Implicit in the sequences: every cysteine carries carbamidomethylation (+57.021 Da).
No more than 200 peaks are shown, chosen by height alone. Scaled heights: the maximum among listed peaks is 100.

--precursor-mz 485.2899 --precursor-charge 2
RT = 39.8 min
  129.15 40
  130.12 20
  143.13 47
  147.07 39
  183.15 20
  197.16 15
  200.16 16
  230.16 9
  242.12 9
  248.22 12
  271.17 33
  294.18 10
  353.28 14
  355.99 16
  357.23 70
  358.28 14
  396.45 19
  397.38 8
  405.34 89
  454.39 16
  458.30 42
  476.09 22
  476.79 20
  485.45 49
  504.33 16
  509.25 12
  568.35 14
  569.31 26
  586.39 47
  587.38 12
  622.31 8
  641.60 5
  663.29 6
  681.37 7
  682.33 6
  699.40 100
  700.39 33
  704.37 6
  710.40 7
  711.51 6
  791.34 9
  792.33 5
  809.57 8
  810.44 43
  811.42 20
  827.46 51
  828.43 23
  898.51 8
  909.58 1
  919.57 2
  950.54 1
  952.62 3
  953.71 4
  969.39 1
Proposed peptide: AAQLQTPIK
ID confidence: confident
Modified residues: none | Molecular formula: C43H76N12O13 | Theoretical neutral mass: 968.5655 Da | Error: -0.2 ppm | Share of listed intensity explained: 64% | Bond coverage: 8 of 8 | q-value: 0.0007 | From protein: Vitellogenin 2 (vtg2, Q1MTC4) | Location: 100-108 | Species: Danio rerio | Neutral mass: 968.565 Da | Cleavage: one end was not made by the enzyme | Order not fixed by the main ion series: none
Marked peaks: 699.40 -> y6, 357.23 -> y3, 827.46 -> y7, 586.39 -> y5, 143.13 -> b2, 810.44 -> y7-NH3, 458.30 -> y4, 129.15 -> y1-H2O, 147.07 -> y1, 700.39 -> y6 isotope, 271.17 -> b3, 569.31 -> y5-NH3, 828.43 -> y7 isotope, 476.09 -> precursor-H2O++, 811.42 -> y7-NH3 isotope, 358.28 -> y3 isotope, 568.35 -> y5-H2O, 587.38 -> y5 isotope, 294.18 -> y5++, 242.12 -> y2-H2O, 809.57 -> y7-H2O, 898.51 -> y8, 681.37 -> y6-H2O, 710.40 -> b7

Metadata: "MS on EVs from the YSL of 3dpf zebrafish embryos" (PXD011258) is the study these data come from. Biological source: Danio rerio. The sample: material: extracellular vesicles. Protease: trypsin. The mass spectrometer used was LTQ Orbitrap, with HCD as the fragmentation method. Fragment tolerance: 0.5 m/z.